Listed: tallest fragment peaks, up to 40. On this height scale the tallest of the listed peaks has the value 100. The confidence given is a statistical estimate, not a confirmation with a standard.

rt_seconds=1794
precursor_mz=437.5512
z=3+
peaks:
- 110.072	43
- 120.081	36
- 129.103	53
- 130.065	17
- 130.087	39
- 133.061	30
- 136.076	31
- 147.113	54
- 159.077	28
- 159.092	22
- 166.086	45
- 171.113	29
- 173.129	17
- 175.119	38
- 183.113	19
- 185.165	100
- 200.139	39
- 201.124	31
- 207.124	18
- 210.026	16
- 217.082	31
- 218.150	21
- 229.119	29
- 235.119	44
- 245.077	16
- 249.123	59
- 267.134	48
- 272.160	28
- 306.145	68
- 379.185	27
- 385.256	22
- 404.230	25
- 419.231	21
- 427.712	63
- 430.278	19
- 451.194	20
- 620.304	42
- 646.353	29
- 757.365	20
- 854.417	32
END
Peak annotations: y1 +K at 147.113 | y2 +A at 218.150 | y3 +W at 404.230 | y5 +TD at 620.304 | y6 +H at 757.365 | y6++ at 379.185 | y7 +P at 854.417 | y7++ at 427.712 | y1-H2O at 129.103 | y1-NH3 at 130.087 | y2-H2O at 200.139 | y2-NH3 at 201.124 | a2 at 185.165 | int PHTD at 451.194 | immonium H at 110.072 | immonium W at 159.092
Likeliest peptide: VIDEPHTDWAK
Assignment confidence: confident, 99%
Mods: none
Formula: C59H87N15O19
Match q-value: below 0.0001
Protein's organism: Homo sapiens
Measured neutral mass: 1309.632 Da
Order not shown by the fragments: V1-E4, T7-D8

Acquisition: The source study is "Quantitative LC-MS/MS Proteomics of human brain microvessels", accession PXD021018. Biological source: Homo sapiens. Conditions of this sample: material: brain microvessels; extract: tryptic peptides (FASP). Digestion protease: trypsin. MS/MS on Q Exactive HF, fragmentation by HCD.